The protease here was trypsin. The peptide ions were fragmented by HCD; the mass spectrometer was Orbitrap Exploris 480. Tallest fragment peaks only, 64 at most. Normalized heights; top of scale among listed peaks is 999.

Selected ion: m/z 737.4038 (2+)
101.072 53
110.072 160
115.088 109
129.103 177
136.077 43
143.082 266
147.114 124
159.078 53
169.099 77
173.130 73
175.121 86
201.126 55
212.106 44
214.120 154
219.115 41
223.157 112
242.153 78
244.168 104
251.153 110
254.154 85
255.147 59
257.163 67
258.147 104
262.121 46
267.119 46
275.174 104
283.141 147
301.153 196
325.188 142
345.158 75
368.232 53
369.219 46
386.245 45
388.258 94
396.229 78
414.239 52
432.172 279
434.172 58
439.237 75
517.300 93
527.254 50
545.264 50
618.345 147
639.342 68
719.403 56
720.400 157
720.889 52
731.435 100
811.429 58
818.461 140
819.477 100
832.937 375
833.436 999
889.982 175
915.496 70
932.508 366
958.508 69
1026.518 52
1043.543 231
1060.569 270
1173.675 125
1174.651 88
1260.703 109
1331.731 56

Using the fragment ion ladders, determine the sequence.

The precursor at m/z 737.4038 with charge 2+ has a neutral mass of 1472.793 Da.

The y series goes from the C-terminus, and its starting value is water plus a proton (19.018):
y1 147.114: +128.096 = K
y2 275.174: +128.060 = Q
y3 388.258: +113.084 = L/I
y4 517.300: +129.042 = E
y5 618.345: +101.045 = T
y6 731.435: +113.090 = L/I
y7 818.461: +87.026 = S
y8 932.508: +114.047 = N
y9 1060.569: +128.061 = Q
y11 1260.703: +200.134 = a gap consistent with L/I + S, or T + V
y12 1331.731: +71.028 = A
Last y ion to whole peptide (MH+): 142.07 = perhaps A + A

Take a proton (1.007) as the start and read the b series from the N-terminus:
b2 143.082: +142.075 = perhaps A + A
b3 214.120: +71.038 = A
b4 301.153: +87.033 = S
b5 414.239: +113.086 = L/I

Together the steps give <142.075>ASLQNSLTELQK, with each open stretch written as its mass. I and L are not distinguished.

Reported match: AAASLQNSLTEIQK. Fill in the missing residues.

142.075 Da is AA, whose residues add up to 142.074.
The peptide's calculated mass is 1472.783 Da.

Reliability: high, 99%
Labelled peaks:
* 101.072 = imm. Q
* 115.088 = a2
* 129.103 = y1-H2O
* 143.082 = b2
* 147.114 = y1
* 214.120 = b3
* 257.163 = y2-H2O
* 258.147 = y2-NH3
* 275.174 = y2
* 283.141 = b4-H2O
* 301.153 = b4
* 386.245 = a5
* 388.258 = y3
* 396.229 = b5-H2O
* 414.239 = b5
* 517.300 = y4
* 618.345 = y5
* 731.435 = y6
* 818.461 = y7
* 915.496 = y8-NH3
* 932.508 = y8
* 1043.543 = y9-NH3
* 1060.569 = y9
* 1260.703 = y11
* 1331.731 = y12